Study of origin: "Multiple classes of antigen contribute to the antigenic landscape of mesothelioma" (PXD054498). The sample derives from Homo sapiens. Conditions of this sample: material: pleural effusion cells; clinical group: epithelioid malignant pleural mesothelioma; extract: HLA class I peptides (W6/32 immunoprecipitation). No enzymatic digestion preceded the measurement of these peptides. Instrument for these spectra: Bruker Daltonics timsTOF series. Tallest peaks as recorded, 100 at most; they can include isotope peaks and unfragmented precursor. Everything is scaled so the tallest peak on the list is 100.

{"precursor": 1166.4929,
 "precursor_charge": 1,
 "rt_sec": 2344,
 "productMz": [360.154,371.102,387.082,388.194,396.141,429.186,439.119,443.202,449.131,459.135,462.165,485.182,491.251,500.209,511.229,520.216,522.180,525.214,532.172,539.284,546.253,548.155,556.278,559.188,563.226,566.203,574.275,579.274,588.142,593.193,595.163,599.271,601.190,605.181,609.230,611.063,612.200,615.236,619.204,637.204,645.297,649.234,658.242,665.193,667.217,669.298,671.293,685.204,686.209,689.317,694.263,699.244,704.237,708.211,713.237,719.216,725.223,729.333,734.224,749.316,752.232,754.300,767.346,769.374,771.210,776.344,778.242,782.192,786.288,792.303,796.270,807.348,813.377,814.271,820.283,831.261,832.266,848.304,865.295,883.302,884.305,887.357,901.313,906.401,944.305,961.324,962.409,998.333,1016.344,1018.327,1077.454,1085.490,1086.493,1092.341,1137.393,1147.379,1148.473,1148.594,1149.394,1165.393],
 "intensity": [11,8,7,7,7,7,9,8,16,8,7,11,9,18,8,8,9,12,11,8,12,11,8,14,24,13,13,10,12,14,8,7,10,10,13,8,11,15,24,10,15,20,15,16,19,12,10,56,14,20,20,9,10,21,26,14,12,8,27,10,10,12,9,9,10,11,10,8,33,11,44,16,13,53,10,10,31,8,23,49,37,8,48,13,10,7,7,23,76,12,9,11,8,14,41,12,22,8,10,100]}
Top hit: MEVLTDSEGW, fairly confident, 90%
Mods: none | Formula: C50H75N11O19S | Mass error: -9.0 ppm | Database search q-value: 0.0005 | Protein match: BTB/POZ domain-containing adapter for CUL3-mediated RhoA degradation protein 3 (KCTD10, Q9H3F6) | Taxon: Homo sapiens | Observed mass: 1165.486 Da
Fragment ions:
* 360.154 = b3
* 556.278 = b5-H2O
* 574.275 = b5
* 671.293 = b6-H2O
* 689.317 = b6
* 694.263 = y6
* 776.344 = b7
* 807.348 = y7
* 887.357 = b8-H2O
* 906.401 = y8
* 962.409 = b9
* 1148.473 = precursor-H2O